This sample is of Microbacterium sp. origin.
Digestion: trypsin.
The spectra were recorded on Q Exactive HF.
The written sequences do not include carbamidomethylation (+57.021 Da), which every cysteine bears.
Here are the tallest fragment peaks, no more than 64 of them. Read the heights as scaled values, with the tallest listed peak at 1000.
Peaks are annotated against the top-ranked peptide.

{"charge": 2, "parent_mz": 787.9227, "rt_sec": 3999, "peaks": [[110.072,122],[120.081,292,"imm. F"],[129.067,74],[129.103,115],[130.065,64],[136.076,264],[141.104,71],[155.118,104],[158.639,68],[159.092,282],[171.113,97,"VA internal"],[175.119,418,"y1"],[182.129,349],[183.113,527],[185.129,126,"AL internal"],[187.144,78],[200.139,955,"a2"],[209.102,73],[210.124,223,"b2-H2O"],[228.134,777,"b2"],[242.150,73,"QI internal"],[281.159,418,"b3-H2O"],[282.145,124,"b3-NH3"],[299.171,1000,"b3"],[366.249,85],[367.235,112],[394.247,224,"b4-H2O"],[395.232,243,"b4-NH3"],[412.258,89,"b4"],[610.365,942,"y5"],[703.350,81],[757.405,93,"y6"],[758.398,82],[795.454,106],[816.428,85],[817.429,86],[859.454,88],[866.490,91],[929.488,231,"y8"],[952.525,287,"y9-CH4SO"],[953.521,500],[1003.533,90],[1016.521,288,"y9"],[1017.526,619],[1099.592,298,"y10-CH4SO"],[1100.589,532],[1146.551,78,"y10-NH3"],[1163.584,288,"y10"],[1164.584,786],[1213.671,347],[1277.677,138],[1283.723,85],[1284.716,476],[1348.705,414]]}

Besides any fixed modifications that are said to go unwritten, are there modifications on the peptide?
Affirmative: oxidation on M9.

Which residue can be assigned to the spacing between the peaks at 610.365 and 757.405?
Taking the difference yields 147.040, in agreement with methionine (M) with oxidation, residue mass 147.035.

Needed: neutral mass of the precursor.
1573.831 Da, found by subtracting 1.00728 from the m/z and multiplying the difference by 2.

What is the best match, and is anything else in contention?
QVALFSATM(ox)PPQIR - confident, 99%